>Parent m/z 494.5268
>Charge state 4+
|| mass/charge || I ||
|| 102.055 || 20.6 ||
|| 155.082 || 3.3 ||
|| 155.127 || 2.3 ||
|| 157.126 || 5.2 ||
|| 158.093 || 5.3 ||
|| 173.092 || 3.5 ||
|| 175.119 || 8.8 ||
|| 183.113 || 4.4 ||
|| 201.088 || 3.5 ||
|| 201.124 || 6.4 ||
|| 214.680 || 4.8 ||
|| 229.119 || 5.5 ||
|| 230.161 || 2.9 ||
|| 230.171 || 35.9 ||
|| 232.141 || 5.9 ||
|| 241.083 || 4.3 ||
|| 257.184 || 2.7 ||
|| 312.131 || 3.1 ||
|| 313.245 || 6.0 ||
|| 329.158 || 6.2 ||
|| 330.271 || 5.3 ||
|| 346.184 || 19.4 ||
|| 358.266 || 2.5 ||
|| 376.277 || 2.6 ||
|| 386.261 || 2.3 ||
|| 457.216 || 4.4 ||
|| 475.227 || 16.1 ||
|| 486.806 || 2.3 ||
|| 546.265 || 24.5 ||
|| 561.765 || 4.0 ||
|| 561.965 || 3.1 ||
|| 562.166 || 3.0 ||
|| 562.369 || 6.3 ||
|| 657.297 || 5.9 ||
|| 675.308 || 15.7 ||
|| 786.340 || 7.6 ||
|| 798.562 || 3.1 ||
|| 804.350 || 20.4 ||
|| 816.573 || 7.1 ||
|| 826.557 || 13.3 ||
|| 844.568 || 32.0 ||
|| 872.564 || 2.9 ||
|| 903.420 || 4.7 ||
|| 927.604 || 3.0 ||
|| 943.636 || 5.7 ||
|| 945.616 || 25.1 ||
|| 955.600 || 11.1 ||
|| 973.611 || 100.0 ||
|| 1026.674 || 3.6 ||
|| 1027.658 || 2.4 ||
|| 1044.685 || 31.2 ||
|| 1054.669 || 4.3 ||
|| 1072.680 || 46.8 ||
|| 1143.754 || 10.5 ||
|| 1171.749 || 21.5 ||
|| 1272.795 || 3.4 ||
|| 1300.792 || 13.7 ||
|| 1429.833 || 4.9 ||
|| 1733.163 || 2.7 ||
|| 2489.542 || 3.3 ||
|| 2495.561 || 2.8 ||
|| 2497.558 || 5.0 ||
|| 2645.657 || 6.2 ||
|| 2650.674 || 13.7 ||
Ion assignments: 102.055 a1, 158.093 y1-NH3, 173.092 internal EA-CO, 175.119 y1, 201.088 internal EA, 201.124 internal EV-CO, 229.119 internal EV, 230.171 intact tag, 232.141 y2, 329.158 y3-NH3, 346.184 y3, 457.216 y4-H2O, 475.227 y4, 546.265 y5, 657.297 y6-H2O, 675.308 y6, 786.340 y7-H2O, 804.350 y7, 816.573 a3, 826.557 b3-H2O, 844.568 b3, 903.420 y8, 943.636 internal K(tmt)K(tmt)EV, 945.616 a4, 955.600 b4-H2O, 973.611 b4, 1044.685 a5, 1054.669 b5-H2O, 1072.680 b5, 1143.754 a6, 1171.749 b6, 1272.795 a7, 1300.792 b7, 1429.833 b8
First choice: EK(tmt)K(tmt)EVVEEAENGR - 0.99
PTMs: a TMT 6/10/11-plex tag on K2 and a TMT 6/10/11-plex tag on K3; Elemental formula: C78[13C]8H145N21[15N]2O29; Theoretical neutral mass: 1974.0788 Da; Mass error: -0.3 ppm; Matched intensity: 82%; Bond coverage: 10 of 12; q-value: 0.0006; Protein match: Prothymosin alpha (PTMA, P06454); Location: 19-31; Residues whose order the peaks leave open: E1-K3

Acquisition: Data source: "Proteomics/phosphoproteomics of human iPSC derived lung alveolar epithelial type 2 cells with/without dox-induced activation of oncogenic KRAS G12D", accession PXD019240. The specimen is from Homo sapiens. Experimental condition: strain: iPSC line with NKX2-1 GFP and SFTPC tdTomato reporters; material: iPSC-derived alveolar epithelial type 2 cells; genotype: doxycycline-inducible KRAS G12D in AAVS1; extract: whole proteome; tmt mix: doxycycline vs vehicle. Enzymatic digestion was performed using trypsin. The instrument in this experiment was Q Exactive HF-X. Charge deconvolution was applied to those fragments whose charge was readable.